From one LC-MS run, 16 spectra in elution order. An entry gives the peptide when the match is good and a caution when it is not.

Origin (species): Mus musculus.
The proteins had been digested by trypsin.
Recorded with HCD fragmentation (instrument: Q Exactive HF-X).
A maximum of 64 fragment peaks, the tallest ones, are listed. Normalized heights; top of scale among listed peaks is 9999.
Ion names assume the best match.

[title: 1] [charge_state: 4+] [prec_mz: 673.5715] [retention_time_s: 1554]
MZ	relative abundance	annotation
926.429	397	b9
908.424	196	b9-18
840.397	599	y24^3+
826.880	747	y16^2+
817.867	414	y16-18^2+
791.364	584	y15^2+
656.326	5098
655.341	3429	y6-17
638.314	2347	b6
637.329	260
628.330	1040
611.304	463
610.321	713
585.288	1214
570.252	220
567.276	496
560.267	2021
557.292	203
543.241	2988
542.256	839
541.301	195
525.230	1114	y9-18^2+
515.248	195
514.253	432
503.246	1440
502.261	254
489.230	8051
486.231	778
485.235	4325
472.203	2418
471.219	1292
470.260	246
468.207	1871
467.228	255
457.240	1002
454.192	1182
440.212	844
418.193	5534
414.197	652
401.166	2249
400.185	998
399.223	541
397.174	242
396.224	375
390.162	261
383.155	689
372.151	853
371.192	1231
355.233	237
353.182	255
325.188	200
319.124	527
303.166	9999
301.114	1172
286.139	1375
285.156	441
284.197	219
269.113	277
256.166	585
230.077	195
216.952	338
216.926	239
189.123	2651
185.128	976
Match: ATPRPDSNSLASSAPATKDNPDGKQK with a calcium ion in place of two protons (+37.947 Da); the site is not settled
Conf.: outside chance
Close rivals: n/a
Observed mass: 2690.257 Da

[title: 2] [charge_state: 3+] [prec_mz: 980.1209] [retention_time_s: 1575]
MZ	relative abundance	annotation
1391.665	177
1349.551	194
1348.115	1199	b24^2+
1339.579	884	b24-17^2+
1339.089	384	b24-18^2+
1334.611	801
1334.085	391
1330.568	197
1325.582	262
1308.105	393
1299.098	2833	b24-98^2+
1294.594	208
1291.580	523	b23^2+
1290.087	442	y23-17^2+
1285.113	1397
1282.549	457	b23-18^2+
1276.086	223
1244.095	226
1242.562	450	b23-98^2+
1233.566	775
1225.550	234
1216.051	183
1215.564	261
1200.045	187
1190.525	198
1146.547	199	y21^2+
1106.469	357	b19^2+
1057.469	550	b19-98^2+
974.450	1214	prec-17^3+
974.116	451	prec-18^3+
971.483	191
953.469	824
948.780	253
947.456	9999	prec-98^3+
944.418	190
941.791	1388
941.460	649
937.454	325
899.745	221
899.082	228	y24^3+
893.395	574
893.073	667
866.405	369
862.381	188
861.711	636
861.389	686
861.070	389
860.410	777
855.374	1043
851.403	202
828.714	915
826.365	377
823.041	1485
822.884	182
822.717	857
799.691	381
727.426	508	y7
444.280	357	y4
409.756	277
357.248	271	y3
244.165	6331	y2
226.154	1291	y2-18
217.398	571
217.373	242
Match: RSVS[Phospho]HGSNHAQNAEEQRNEPSVSIPK
Conf.: outside chance
Close rivals: RS[Phospho]VSHGSNHAQNAEEQRNEPSVSIPK (outside chance)
Observed mass: 2937.341 Da

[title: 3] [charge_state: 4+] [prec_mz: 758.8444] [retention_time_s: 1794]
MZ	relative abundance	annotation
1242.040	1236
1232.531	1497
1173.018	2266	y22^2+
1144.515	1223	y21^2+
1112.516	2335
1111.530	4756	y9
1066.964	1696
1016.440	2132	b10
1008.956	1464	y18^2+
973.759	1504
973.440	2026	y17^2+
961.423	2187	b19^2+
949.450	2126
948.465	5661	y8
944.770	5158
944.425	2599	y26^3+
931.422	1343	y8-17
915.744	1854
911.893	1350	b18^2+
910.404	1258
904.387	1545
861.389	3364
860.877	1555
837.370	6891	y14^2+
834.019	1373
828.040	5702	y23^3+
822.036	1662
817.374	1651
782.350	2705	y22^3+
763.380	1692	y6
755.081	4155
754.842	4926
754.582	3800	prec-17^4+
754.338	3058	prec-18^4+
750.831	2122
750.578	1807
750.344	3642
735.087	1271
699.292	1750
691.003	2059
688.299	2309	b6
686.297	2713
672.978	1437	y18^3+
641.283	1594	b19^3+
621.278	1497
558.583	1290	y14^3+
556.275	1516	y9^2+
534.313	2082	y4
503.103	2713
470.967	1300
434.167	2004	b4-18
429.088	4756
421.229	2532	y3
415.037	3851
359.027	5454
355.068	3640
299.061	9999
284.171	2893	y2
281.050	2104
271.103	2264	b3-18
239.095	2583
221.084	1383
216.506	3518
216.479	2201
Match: NSSYVHGGVDASGKPQEAVYGQNDIHHK plus a calcium ion in place of two protons (+37.947 Da), site not determined
Conf.: probable
Close rivals: n/a
Species: Mus musculus
Observed mass: 3031.348 Da

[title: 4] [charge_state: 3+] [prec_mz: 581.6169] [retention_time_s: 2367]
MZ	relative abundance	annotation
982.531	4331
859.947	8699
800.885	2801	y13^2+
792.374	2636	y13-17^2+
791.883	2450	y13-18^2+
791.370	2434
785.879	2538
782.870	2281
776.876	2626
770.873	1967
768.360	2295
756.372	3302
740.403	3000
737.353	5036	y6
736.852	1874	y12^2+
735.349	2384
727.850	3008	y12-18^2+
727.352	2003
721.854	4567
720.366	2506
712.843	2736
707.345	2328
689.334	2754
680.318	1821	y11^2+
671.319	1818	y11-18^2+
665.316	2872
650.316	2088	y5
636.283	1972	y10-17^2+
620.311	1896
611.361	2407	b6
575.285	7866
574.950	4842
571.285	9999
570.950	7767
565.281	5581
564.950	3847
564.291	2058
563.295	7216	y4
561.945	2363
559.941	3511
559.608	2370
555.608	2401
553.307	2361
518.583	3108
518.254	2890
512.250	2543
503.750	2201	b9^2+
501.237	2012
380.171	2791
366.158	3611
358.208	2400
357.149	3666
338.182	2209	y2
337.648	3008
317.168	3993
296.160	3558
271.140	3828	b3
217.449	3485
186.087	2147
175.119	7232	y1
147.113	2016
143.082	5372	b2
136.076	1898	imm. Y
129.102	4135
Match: AAQLAREIESSPQYR plus an aluminium ion in place of three protons (+23.958 Da), site not determined
Conf.: probable
Close rivals: n/a
Species: Mus musculus
Observed mass: 1741.829 Da

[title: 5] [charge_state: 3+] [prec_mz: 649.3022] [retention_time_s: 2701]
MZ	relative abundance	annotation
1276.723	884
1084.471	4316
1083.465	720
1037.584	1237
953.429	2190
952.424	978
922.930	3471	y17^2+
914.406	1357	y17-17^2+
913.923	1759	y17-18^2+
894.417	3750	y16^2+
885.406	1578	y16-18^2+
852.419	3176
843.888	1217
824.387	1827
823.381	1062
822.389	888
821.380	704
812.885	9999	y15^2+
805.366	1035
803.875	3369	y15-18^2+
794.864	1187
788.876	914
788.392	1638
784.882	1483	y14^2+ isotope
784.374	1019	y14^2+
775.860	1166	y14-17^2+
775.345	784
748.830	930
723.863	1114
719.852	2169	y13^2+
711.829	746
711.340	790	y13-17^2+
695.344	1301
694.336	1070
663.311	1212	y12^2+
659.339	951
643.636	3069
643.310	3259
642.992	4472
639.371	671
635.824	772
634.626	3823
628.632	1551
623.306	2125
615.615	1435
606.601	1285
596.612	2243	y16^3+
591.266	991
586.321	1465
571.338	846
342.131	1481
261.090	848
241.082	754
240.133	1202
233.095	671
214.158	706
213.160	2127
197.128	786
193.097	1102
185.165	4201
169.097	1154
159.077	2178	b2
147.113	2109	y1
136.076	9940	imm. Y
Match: TGYGEINGNAGEREISLK plus a calcium ion in place of two protons (+37.947 Da), site not determined
Conf.: uncertain
Close rivals: n/a
Observed mass: 1944.885 Da

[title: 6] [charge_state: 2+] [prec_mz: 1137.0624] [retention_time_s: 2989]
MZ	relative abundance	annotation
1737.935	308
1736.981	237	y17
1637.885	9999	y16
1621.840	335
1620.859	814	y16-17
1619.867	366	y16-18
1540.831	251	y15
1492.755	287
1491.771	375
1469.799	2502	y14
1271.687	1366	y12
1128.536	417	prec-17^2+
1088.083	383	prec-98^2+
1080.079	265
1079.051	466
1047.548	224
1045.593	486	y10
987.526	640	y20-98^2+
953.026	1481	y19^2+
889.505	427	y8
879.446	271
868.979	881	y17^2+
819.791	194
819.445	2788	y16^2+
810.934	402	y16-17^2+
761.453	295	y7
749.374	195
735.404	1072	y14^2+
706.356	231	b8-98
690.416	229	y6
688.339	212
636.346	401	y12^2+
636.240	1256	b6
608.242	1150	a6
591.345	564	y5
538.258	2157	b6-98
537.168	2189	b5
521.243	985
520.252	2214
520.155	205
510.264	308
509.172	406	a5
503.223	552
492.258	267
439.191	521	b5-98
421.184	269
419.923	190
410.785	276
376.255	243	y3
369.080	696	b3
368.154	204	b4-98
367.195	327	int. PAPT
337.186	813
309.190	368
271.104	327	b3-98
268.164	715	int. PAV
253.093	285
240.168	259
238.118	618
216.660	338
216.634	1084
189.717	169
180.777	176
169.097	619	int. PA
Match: NSS[Phospho]PAVPAPTPEGVQAVNTTKK
Conf.: probable
Close rivals: n/a
PTMs: phosphorylation on S3
Cleavages seen: 12 of 21
Species: Mus musculus
Observed mass: 2272.110 Da

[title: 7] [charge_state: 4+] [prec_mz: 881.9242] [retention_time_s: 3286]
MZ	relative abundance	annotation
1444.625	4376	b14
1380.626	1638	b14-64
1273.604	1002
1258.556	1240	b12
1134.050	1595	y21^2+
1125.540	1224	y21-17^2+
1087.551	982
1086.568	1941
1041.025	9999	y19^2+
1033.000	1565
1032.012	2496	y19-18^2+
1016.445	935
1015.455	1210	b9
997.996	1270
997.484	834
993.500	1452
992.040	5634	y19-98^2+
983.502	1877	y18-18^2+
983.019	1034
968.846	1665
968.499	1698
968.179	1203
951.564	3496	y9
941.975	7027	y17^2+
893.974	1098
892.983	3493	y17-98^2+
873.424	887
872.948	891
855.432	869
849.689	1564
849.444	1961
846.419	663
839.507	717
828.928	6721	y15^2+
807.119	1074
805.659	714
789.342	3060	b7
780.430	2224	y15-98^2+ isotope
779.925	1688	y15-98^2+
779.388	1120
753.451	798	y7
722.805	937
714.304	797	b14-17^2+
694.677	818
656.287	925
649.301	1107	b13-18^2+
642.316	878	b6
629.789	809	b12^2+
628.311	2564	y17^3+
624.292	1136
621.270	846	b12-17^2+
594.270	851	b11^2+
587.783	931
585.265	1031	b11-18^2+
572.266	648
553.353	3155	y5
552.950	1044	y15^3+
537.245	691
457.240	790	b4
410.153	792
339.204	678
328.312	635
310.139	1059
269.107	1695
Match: KEQAGQM[Oxidation]PETAAGEPTPEPPRTSS[Phospho]PTSLPPLAR
Conf.: uncertain
Close rivals: KEQAGQM[Oxidation]PETAAGEPTPEPPRTS[Phospho]SPTSLPPLAR (outside chance); KEQAGQM[Oxidation]PETAAGEPTPEPPRT[Phospho]SSPTSLPPLAR (outside chance)
Species: Mus musculus
Observed mass: 3523.668 Da

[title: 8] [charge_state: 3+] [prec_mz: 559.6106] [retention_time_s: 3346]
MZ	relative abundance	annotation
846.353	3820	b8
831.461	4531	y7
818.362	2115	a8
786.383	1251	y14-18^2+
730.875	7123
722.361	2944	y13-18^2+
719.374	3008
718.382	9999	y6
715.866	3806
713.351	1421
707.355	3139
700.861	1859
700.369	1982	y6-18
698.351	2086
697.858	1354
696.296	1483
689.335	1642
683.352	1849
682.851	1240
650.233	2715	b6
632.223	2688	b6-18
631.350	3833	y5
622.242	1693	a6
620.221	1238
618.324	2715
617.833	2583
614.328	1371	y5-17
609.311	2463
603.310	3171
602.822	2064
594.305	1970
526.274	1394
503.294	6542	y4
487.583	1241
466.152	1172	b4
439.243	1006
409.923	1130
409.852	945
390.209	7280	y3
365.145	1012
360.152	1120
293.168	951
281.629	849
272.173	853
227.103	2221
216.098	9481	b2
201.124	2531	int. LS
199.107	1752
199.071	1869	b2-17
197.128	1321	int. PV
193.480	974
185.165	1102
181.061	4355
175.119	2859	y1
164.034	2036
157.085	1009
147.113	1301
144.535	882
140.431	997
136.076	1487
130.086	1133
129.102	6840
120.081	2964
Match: SQPEPSPVLSQLSQR with an aluminium ion in place of three protons (+23.958 Da); the site is not settled
Conf.: probable
Close rivals: n/a
Species: Mus musculus
Observed mass: 1675.810 Da

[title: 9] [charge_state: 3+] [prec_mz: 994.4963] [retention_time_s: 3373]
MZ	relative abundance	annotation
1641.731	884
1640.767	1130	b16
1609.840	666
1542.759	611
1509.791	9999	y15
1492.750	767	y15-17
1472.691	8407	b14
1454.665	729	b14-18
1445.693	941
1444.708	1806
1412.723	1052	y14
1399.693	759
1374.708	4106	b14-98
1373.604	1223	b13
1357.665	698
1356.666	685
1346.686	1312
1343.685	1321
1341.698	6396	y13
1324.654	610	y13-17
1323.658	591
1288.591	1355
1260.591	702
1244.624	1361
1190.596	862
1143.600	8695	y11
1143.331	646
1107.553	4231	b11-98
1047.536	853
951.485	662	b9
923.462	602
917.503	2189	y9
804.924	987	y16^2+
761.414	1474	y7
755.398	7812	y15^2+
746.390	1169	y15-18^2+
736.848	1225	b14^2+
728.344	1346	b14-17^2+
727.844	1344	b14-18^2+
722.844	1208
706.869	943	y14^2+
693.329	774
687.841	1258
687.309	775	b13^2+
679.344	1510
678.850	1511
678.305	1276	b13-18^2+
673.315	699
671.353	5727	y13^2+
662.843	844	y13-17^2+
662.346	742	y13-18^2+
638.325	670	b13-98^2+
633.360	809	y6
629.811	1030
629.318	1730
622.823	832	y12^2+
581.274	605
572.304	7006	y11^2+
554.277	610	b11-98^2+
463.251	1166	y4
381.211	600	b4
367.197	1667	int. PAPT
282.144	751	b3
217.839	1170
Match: SPPVSVNRNSS[Phospho]PAVPAPTPEGVQAVNTTK
Conf.: uncertain
Close rivals: SPPVSVNRNS[Phospho]SPAVPAPTPEGVQAVNTTK (outside chance); SPPVS[Phospho]VNRNSSPAVPAPTPEGVQAVNTTK (outside chance); S[Phospho]PPVSVNRNSSPAVPAPTPEGVQAVNTTK (outside chance)
Species: Mus musculus
Observed mass: 2980.467 Da

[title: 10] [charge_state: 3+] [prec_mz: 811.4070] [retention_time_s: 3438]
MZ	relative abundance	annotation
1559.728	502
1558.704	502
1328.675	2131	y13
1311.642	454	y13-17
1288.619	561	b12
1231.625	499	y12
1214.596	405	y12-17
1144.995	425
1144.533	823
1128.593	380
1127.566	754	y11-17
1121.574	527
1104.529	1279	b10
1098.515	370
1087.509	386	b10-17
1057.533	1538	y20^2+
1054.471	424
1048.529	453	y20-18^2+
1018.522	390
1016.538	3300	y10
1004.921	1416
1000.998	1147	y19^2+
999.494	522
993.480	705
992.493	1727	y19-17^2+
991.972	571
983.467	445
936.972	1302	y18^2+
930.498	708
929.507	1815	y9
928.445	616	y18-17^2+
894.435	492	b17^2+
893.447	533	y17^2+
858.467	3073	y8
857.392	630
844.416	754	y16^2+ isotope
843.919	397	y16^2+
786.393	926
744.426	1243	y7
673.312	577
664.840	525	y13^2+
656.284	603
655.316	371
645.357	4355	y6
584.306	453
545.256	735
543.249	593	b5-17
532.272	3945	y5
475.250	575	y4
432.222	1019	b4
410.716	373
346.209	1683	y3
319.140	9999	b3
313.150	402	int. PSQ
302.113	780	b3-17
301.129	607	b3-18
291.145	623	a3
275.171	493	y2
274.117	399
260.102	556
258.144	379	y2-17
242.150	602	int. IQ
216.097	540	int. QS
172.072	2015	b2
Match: NGFIQSVKDDPSQSANVLGEAQK
Conf.: favoured
Close rivals: n/a
Observed mass: 2431.199 Da

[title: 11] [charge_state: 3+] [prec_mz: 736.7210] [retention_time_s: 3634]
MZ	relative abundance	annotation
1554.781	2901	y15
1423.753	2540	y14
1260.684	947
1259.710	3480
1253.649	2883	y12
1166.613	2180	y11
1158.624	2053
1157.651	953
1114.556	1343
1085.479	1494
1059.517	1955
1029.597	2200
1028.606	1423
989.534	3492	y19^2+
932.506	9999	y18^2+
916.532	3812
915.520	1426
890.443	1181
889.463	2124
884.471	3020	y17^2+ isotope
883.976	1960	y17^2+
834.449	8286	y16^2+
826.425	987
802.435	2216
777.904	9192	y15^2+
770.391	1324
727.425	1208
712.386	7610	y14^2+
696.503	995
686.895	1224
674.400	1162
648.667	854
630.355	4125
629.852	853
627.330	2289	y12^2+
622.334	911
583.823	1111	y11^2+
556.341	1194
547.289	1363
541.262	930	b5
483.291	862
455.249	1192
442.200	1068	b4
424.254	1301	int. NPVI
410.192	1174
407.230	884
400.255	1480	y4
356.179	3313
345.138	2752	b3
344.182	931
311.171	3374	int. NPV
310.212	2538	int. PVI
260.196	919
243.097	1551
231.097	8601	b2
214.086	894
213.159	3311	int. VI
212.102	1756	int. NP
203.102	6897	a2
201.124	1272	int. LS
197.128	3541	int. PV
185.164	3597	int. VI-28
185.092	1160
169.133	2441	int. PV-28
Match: TENPVIMGLSSQN[Ammonia-loss]GQLRGPVK
Conf.: outside chance
Close rivals: TENPVIMGLSSQ[Ammonia-loss]NGQLRGPVK (outside chance); TENPVIMGLSSQNGQ[Ammonia-loss]LRGPVK (outside chance)
Observed mass: 2207.141 Da

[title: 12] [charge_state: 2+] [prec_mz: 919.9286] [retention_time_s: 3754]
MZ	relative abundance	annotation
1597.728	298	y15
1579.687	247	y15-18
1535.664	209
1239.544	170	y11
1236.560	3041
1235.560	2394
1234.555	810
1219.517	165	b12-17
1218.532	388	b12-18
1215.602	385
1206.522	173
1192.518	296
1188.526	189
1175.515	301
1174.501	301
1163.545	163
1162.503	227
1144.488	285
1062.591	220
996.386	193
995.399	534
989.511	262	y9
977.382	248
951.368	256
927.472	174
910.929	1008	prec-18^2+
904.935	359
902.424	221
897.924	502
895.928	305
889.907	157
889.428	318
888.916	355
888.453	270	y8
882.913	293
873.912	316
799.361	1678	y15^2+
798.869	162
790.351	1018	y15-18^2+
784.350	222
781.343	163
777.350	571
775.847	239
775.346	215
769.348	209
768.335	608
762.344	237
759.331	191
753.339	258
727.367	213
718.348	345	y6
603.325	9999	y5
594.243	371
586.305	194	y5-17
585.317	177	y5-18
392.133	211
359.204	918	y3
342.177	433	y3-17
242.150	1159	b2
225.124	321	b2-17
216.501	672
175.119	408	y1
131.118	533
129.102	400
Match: LQPSSSPETGLDPFPSR, carrying an aluminium ion in place of three protons (+23.958 Da) at an undetermined site
Conf.: probable
Close rivals: n/a
Species: Mus musculus
Observed mass: 1837.843 Da

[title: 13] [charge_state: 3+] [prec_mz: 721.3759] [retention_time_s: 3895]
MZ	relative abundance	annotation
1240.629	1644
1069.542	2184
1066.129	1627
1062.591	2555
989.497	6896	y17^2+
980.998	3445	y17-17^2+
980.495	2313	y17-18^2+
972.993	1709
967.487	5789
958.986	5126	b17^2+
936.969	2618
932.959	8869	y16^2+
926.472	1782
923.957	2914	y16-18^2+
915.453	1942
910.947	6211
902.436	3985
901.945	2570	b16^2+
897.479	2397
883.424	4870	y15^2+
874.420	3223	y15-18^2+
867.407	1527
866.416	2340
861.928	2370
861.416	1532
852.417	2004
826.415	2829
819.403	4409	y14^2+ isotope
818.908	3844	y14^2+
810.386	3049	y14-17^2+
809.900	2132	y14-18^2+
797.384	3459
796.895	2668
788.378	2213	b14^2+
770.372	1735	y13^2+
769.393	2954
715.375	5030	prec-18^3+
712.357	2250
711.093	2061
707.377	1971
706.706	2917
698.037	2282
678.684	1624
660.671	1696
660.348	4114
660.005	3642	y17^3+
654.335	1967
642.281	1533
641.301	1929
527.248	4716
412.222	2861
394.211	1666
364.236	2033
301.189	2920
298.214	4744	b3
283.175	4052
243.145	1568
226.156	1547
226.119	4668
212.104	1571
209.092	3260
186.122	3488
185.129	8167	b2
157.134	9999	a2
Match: ALIVEPSRELAEQTLNNVK with a calcium ion in place of two protons (+37.947 Da) (unlocalised)
Conf.: uncertain
Close rivals: n/a
Observed mass: 2161.106 Da

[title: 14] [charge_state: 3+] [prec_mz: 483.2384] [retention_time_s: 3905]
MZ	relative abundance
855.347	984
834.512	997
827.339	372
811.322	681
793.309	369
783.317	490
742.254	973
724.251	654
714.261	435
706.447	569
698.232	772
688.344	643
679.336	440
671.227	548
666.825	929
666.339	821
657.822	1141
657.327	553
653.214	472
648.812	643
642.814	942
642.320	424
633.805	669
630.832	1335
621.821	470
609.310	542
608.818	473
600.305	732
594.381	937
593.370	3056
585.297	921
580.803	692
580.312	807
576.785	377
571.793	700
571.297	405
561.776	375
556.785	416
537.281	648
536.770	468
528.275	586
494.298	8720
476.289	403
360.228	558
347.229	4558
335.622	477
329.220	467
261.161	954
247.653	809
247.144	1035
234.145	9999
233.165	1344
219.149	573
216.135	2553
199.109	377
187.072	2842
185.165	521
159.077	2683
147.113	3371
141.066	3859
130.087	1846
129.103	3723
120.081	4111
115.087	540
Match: no confident match
Observed mass: 1446.693 Da

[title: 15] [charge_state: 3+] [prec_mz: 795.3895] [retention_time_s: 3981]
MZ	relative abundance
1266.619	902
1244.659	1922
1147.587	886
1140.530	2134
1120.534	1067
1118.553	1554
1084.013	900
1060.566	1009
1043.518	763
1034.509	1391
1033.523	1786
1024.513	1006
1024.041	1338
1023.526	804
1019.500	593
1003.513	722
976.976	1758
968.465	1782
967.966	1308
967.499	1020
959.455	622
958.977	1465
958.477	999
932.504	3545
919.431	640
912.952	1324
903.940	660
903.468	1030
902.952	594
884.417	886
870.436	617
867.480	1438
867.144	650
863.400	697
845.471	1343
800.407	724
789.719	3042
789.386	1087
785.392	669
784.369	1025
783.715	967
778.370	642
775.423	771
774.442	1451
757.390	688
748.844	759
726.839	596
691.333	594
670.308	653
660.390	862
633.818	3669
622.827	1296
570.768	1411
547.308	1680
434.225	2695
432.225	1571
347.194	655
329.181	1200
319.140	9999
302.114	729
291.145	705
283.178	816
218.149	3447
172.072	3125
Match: no confident match
Observed mass: 2383.147 Da

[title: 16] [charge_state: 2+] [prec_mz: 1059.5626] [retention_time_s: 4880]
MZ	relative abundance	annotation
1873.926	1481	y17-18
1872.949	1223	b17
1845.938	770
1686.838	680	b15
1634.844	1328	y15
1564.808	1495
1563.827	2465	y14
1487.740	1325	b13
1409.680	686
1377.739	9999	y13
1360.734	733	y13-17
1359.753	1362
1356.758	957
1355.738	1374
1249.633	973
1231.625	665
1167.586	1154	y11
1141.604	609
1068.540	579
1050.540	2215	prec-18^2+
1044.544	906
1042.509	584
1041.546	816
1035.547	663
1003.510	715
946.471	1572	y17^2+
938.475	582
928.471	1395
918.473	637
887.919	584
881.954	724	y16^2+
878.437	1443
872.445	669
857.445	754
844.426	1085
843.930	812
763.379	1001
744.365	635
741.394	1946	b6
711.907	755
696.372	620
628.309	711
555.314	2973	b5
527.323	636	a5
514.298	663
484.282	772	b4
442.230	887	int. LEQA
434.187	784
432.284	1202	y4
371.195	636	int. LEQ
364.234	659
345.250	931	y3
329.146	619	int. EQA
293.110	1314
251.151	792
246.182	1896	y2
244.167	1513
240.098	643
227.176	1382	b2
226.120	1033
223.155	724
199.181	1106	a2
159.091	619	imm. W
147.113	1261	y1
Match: LLEQAWPLSEAQVQASVVK with a sodium ion in place of a proton (+21.982 Da) (unlocalised)
Conf.: probable
Close rivals: n/a
Species: Mus musculus
Observed mass: 2117.111 Da